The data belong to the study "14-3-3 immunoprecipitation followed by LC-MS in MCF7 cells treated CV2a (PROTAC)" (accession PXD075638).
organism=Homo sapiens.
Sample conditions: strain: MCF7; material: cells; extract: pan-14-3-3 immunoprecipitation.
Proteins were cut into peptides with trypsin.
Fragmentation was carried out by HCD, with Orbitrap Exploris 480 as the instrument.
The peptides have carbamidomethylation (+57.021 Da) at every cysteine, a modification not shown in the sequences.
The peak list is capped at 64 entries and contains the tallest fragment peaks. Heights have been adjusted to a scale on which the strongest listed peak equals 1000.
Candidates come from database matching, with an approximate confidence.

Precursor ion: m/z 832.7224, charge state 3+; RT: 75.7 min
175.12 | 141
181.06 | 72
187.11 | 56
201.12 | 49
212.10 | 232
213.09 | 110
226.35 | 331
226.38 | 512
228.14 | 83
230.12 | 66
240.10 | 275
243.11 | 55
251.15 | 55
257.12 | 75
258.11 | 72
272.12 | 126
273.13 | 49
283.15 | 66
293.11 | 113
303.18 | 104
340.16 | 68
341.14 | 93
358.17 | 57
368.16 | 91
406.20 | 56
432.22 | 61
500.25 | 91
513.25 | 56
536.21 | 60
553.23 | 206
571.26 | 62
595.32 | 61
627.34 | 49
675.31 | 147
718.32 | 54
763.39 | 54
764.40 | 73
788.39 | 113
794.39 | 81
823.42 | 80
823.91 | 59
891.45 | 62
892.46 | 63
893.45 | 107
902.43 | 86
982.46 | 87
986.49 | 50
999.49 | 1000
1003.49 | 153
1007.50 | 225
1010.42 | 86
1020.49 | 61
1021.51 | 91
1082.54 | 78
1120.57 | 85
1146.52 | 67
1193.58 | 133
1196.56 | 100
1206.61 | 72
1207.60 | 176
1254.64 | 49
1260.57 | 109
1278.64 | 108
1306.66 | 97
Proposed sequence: EQQNAFYEILNM(+15.99)PNLNEEQR
Chance of being right: 99%
Chemical formula: C106H162N30O38S; Error: +2.7 ppm; Source protein: Immunoglobulin G-binding protein A (spa, P38507); Precursor neutral mass: 2495.145 Da
Peak labels: y1 = 175.12 | y2 = 303.18 | y3 = 432.22 | y5 = 675.31 | y6 = 788.39 | y7 = 902.43 | y8 = 999.49 | y8^2 = 500.25 | y9 = 1146.52 | y10 = 1260.57 | b2 = 258.11 | b5 = 571.26 | b6 = 718.32 | b8 = 1010.42 | y4-H2O^2 = 272.12 | y8-NH3 = 982.46 | y10-CH4SO = 1196.56 | b2-H2O = 240.10 | b3-H2O = 368.16 | b5-H2O = 553.23 | a2 = 230.12 | a3 = 358.17 | int(PN) = 212.10 | int(LN) = 228.14 | int(QN) = 243.11 | int(QQ) = 257.12 | int(YE) = 293.11 | int(YEI) = 406.20